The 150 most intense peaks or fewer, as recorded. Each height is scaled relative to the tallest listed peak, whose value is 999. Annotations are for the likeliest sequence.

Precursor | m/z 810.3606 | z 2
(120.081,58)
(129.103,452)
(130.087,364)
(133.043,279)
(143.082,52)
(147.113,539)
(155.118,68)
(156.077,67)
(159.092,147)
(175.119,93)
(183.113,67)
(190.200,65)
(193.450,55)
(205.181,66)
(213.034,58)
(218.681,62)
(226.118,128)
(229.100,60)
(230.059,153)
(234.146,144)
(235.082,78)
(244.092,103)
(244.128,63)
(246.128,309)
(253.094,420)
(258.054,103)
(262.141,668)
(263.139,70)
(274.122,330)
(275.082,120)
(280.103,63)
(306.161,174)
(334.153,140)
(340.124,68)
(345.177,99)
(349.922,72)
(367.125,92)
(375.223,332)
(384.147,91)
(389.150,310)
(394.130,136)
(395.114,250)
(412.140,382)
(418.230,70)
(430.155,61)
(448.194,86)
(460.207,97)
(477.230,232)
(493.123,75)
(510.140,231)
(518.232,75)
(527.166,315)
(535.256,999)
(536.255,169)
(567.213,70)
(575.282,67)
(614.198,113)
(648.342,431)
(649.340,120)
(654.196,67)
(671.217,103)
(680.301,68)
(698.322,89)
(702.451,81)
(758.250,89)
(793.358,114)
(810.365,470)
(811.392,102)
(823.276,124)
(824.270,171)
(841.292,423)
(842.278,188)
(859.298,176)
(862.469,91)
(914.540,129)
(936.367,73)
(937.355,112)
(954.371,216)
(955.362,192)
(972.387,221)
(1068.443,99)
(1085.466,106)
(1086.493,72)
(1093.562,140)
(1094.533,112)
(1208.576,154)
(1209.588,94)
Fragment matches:
  147.113 y1 +K
  262.141 y2 +D
  375.223 y3 +L
  535.256 y4 +C[+57.0215]
  648.342 y5 +I
  862.469 y7 +TI
  1093.562 y10 +SGS
  1208.576 y11 +D
  275.082 b2 +C[+57.0215]N
  412.140 b3 +H
  527.166 b4 +D
  614.198 b5 +S
  671.217 b6 +G
  758.250 b7 +S
  859.298 b8 +T
  430.155 b8^2+
  972.387 b9 +I
  1085.466 b10 +I
  129.103 y1-H2O
  130.087 y1-NH3
  244.128 y2-H2O
  518.232 y4-NH3
  258.054 b2-NH3
  394.130 b3-H2O
  395.114 b3-NH3
  510.140 b4-NH3
  654.196 b6-NH3
  841.292 b8-H2O
  842.278 b8-NH3
  954.371 b9-H2O
  955.362 b9-NH3
  1068.443 b10-NH3
  133.043 a1
  384.147 a3
  810.365 p^2+
  246.128 int(IC[+57.0215]-CO)
  253.094 int(HD)
  274.122 int(IC[+57.0215])
  340.124 int(HDS)
  389.150 int(C[+57.0215]LD)
  536.255 y4 M+1
  649.340 y5 M+1
  1209.588 y11 M+1
Putative peptide: C[+57.0215]NHDSGSTIIC[+57.0215]LDK, 99%
Precursor error: -0.8 ppm | Bond coverage: 12 of 13 | Protein's organism: Proteus mirabilis | Measured neutral mass: 1618.707 Da | Residues whose order the peaks leave open: C1-N2

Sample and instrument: Species in the dataset: Candida albicans and Proteus mirabilis HI4320. Experimental condition: strain: HI4320; medium: KBM cell culture medium; treatment: none (unconditioned medium); time: 5 h. The proteins underwent trypsin digestion. Acquired on Q Exactive HF.